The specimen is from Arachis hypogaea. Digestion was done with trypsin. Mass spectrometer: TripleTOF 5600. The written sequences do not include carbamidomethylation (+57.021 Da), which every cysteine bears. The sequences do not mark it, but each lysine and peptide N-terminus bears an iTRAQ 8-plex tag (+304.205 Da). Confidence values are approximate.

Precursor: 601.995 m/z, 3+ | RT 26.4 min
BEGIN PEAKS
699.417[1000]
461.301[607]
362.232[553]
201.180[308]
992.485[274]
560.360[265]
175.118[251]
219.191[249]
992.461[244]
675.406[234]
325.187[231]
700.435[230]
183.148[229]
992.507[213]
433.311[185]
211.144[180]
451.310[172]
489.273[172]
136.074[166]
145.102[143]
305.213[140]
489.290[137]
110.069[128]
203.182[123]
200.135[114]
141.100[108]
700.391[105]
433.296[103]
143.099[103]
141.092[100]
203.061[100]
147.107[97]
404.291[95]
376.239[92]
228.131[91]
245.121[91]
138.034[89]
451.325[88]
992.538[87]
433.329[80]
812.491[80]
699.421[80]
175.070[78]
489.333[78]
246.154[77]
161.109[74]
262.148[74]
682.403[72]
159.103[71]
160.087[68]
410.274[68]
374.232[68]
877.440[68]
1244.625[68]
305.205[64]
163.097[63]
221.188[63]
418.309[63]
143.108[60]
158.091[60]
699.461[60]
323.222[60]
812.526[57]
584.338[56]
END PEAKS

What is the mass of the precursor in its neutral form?
With 1.00728 as the proton mass, (m/z − 1.00728) × 3 = 1802.963 Da.

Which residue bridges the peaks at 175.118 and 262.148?
The peaks are 87.030 apart, matching serine (S) with residue mass 87.032.

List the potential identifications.
GVVDSDDLPLNISR
Chance of being right: 0.99
Close rivals: none in contention

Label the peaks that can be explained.
| m/z | ion |
|---|---|
| 158.091 | y1-NH3 |
| 175.118 | y1 |
| 183.148 | LP-CO internal |
| 211.144 | LP internal |
| 228.131 | LN internal |
| 245.121 | y2-NH3 |
| 262.148 | y2 |
| 305.213 | cleaved tag |
| 325.187 | PLN internal |
| 362.232 | b1 |
| 433.311 | a2 |
| 461.301 | b2 |
| 489.273 | y4 |
| 560.360 | b3 |
| 584.338 | y5-H2O |
| 675.406 | b4 |
| 699.417 | y6 |
| 812.491 | y7 |
| 877.440 | b6 |
| 992.485 | b7 |
| 1244.625 | y11 |

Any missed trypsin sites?
None.

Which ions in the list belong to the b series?
b1, b2, b3, b4, b6 and b7.